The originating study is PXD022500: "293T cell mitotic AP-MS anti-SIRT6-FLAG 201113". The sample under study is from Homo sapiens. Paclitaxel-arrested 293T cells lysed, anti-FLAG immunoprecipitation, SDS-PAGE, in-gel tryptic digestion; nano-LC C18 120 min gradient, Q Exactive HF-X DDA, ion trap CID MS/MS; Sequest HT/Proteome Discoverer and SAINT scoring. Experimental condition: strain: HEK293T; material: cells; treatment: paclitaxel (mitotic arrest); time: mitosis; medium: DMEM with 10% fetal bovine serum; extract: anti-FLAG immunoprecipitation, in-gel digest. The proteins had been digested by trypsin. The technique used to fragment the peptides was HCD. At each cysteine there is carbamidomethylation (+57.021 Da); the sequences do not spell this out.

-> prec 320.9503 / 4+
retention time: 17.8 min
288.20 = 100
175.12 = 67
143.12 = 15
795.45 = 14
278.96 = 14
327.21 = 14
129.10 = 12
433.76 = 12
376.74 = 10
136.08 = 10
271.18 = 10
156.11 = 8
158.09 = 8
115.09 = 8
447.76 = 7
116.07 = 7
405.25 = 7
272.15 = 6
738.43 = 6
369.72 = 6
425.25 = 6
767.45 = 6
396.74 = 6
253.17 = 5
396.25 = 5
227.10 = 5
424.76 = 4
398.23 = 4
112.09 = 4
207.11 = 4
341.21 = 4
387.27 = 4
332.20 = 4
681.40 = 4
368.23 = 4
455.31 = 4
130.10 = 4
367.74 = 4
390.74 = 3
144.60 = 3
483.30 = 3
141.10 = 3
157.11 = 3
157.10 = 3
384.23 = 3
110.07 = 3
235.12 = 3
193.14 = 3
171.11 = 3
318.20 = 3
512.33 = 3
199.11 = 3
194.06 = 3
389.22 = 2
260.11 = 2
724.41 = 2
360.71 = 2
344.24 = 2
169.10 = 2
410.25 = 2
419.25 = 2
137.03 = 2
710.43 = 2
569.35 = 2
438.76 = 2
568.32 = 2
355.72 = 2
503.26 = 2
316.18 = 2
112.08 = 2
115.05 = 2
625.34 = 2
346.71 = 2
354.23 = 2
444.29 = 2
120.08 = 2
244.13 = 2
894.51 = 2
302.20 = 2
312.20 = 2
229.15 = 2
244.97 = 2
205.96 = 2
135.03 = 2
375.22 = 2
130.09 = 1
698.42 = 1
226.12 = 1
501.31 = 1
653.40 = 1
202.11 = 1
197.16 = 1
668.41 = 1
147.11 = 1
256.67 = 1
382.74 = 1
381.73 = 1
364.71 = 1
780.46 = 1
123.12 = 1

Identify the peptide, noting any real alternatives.
GLRKPEVGGVIR, near certain

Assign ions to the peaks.
112.09 imm. R-NH3, 115.05 internal-GG, 129.10 internal-VG-CO, 143.12 a2+, 144.60 y2++, 157.10 internal-VG, 157.11 y1-H2O+, 158.09 y1-NH3+, 171.11 b2+, 175.12 y1+, 199.11 internal-PE-CO, 227.10 internal-PE, 271.18 y2-NH3+, 288.20 y2+, 327.21 b3+, 332.20 b6-H2O++, 341.21 b6++, 381.73 b7-H2O++, 387.27 y3+, 390.74 b7++, 410.25 b8-H2O++, 419.25 b8++, 438.76 b9-H2O++, 444.29 y4+, 447.76 b9++, 455.31 b4+, 501.31 y5+, 681.40 b6+, 894.51 b9+